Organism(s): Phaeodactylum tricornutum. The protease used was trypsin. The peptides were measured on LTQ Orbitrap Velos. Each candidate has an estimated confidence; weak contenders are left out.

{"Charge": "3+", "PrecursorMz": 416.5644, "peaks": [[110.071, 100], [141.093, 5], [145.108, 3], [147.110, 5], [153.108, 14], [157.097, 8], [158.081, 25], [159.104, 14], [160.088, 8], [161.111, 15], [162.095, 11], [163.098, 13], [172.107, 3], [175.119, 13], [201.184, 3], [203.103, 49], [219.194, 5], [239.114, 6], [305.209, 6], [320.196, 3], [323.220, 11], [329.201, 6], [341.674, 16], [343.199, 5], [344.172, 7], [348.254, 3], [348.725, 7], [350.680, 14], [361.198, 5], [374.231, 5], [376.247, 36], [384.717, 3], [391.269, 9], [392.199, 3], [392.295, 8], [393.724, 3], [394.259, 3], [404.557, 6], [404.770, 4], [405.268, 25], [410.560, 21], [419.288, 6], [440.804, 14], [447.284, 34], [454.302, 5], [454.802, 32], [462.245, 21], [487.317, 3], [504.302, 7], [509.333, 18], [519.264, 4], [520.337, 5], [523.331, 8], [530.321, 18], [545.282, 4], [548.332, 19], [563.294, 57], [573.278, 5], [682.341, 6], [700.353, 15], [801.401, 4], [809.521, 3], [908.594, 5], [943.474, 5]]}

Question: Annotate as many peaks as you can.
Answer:
ion	m/z
y1	175.119
y2	361.198
y3	462.245
y4	563.294
y5	700.353
y5^2+	350.680
y6	801.401
b1	376.247
b2	447.284
b3	548.332
b4^2+	343.199
b5^2+	393.724
y2-NH3	344.172
y4-H2O	545.282
y5-H2O	682.341
y5-H2O^2+	341.674
y6-H2O^2+	392.199
b3-H2O	530.321
b5-H2O^2+	384.717
a1	348.254
a2	419.288
a3	520.337
parent-H2O^3+	410.560
int TT	203.103
int TH	239.114
immonium H	110.071

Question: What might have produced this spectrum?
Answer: [+304.2054]-AATHTTWR - high